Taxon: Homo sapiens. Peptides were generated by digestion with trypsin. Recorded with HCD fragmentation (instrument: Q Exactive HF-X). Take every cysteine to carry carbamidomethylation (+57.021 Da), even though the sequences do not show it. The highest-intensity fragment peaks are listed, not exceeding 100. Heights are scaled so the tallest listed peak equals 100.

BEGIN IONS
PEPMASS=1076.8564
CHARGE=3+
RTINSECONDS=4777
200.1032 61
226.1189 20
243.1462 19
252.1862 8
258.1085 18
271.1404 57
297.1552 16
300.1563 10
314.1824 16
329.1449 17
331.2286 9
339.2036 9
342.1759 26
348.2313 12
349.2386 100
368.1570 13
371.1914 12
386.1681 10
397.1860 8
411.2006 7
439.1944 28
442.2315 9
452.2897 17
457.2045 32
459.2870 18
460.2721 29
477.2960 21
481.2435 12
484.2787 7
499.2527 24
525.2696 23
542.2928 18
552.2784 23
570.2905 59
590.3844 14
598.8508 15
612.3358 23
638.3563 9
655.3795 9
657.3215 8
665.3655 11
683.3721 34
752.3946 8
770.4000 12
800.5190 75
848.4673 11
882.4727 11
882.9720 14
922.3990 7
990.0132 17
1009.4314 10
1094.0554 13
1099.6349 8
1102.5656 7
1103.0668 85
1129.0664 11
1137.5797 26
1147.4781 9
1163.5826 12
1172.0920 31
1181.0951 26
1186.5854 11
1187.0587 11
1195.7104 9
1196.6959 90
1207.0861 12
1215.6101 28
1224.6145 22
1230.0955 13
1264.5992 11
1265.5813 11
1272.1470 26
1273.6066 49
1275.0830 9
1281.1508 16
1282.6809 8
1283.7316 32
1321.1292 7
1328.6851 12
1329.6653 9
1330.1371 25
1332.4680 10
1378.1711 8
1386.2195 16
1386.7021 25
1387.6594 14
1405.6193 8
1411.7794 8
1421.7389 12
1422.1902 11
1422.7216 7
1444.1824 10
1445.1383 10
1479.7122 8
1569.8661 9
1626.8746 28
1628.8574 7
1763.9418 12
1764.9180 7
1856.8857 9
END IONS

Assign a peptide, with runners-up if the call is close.
1) GAAAADLLSSS[+79.9663]PESQHGGTQSPGGGQPLLQPTK[+4.0251] [secure]

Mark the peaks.
349.2386 (y3); 1196.6959 (y12); 1103.0668 (y22^2+); 800.5190 (y7); 200.1032 (b3); 570.2905 (b7); 271.1404 (b4); 1273.6066 (y25^2+); 683.3721 (b8); 1283.7316 (y13); 457.2045 (b6); 460.2721 (y4-NH3); 1626.8746 (y17); 439.1944 (b6-H2O); 1181.0951 (y24-H3PO4^2+); 342.1759 (b5); 1137.5797 (y23-H3PO4^2+); 1330.1371 (y26^2+); 1386.7021 (y27^2+); 552.2784 (b7-H2O); 1224.6145 (y25-H3PO4^2+); 477.2960 (y4); 226.1189 (int. QP); 243.1462 (a4); 459.2870 (y4-H2O); 542.2928 (a7); 258.1085 (int. AAD); 452.2897 (int. QPLL); 329.1449 (int. AAAD); 990.0132 (y20^2+); 314.1824 (a5); 1281.1508 (y26-H3PO4^2+); 598.8508 (y12^2+); 590.3844 (y5); 882.9720 (y18^2+ iso1); 1094.0554 (y22-H2O^2+); 1230.0955 (y24^2+); 770.4000 (b9); 371.1914 (int. AADL); 1763.9418 (y18); 882.4727 (y18^2+); 1264.5992 (y25-H2O^2+); 1186.5854 (y23^2+); 665.3655 (b8-H2O); 1444.1824 (y28^2+); 300.1563 (int. ADL); 331.2286 (y3-H2O); 1569.8661 (y16); 655.3795 (a8); 339.2036 (int. QPL); 252.1862 (y2); 1099.6349 (y11); 1378.1711 (y27-NH3^2+); 1411.7794 (y14); 752.3946 (b9-H2O); 397.1860 (int. PGGGQ); 1479.7122 (y29^2+); 1321.1292 (y26-H2O^2+)

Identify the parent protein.
Tyrosine-protein phosphatase non-receptor type 23 (PTPN23, Q9H3S7), residues 1113 to 1145.

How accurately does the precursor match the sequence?
By calculation the m/z is 1076.8539, which means an error of +2.4 ppm.

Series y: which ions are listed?
y2, y3, y4, y5, y7, y11, y12, y13, y14, y16, y17, y18, y20, y22, y23, y24, y25, y26, y27, y28 and y29.